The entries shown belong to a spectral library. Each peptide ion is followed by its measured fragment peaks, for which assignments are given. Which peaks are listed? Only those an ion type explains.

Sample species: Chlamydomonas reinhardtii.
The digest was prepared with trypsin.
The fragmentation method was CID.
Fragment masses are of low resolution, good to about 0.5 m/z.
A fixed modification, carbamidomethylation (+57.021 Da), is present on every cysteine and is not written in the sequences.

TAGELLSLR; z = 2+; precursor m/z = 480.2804
173.08 138 b2
175.16 57 y1
359.26 164 b4
375.32 349 y3
376.31 64 y3 iso1
454.22 162 b5-H2O
455.27 56 b5-H2O iso1
470.97 570 prec-H2O²⁺
488.33 434 y4
489.33 97 y4 iso1
567.31 106 b6-H2O
585.32 172 b6
601.43 451 y5
602.40 142 y5 iso1
730.41 62 y6
787.45 999 y7
788.40 444 y7 iso1
Estimated confidence: secure

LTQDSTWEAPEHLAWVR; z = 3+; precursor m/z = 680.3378
504.58 198 y8²⁺
540.03 320 y9²⁺
609.39 424 y15³⁺
642.91 273 y16³⁺
646.40 206 b6
697.53 306 y11²⁺
790.15 332 b14²⁺
849.16 577 y14²⁺
913.24 999 y15²⁺
Estimated confidence: secure

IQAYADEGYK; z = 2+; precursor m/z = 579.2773
225.19 58 b2-NH3
242.16 209 b2
313.30 120 b3
367.25 33 y3
476.33 28 b4
496.34 54 y4
514.02 117 y9-H2O²⁺
522.74 60 y9²⁺
547.35 24 b5
570.29 75 prec-H2O²⁺
611.30 50 y5
662.35 168 b6
682.32 123 y6
683.30 38 y6 iso1
845.42 249 y7
846.42 139 y7 iso1
916.43 999 y8
917.36 661 y8 iso1
1027.47 34 y9-NH3
Estimated confidence: secure